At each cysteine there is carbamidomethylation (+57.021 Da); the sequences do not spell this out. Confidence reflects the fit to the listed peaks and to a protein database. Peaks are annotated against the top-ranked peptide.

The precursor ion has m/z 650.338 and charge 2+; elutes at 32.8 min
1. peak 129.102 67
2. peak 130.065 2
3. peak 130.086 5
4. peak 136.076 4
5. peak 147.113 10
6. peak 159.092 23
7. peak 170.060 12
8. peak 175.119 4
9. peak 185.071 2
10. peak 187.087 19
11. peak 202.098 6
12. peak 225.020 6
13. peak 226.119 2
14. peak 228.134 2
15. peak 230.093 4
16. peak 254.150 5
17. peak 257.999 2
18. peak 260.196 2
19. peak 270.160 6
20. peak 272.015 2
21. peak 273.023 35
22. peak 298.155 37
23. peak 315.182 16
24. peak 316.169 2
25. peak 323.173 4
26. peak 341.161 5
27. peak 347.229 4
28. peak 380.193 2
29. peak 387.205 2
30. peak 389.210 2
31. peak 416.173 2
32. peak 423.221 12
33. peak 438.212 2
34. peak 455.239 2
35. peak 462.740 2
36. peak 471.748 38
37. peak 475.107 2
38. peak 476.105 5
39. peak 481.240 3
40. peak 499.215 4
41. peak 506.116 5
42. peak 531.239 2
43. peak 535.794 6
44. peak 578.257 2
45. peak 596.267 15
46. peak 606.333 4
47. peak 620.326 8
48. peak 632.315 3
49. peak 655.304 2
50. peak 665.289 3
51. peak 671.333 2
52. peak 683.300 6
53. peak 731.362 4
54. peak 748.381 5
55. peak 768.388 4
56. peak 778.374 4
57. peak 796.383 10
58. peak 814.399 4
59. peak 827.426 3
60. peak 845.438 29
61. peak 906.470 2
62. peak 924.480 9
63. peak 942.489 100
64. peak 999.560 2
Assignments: y(1) at 147.113 | y(2) at 260.196 | y(3) at 347.229 | y(6) at 620.326 | y(7) at 748.381 | y(8) at 845.438 | y(8)(2+) at 423.221 | y(9) at 942.489 | y(9)(2+) at 471.748 | y(10)(2+) at 535.794 | b(1) at 230.093 | b(3) at 455.239 | y(1)-18 at 129.102 | y(1)-17 at 130.086 | y(7)-17 at 731.362 | y(8)-18 at 827.426 | y(9)-18 at 924.480 | y(9)-18(2+) at 462.740 | b(2)-17 at 341.161 | b(3)-17 at 438.212 | a(1) at 202.098 | internal PQ at 226.119 | internal PPQ at 323.173 | internal PPQG at 380.193 | internal PPQGT at 481.240 | internal PQGTD at 499.215 | internal PPQGTD at 596.267 | immonium W at 159.092
Proposed peptide: (+43.01)-WKPPQGTDSIK
Estimated confidence: 0.99
Elemental formula: C58H90N16O18; Taxon: Homo sapiens; Measured neutral mass: 1298.661 Da; Residues the ladder does not order: G6-D8

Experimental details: The biological material was derived from Homo sapiens. Sample conditions: clinical group: histologically normal; time: adult; material: monocytes; extract: basic reversed-phase peptide fractionation; method: basic reversed-phase fractionation, LTQ Orbitrap Elite; fraction: 17. Protein digestion was performed with trypsin. The technique used to fragment the peptides was HCD.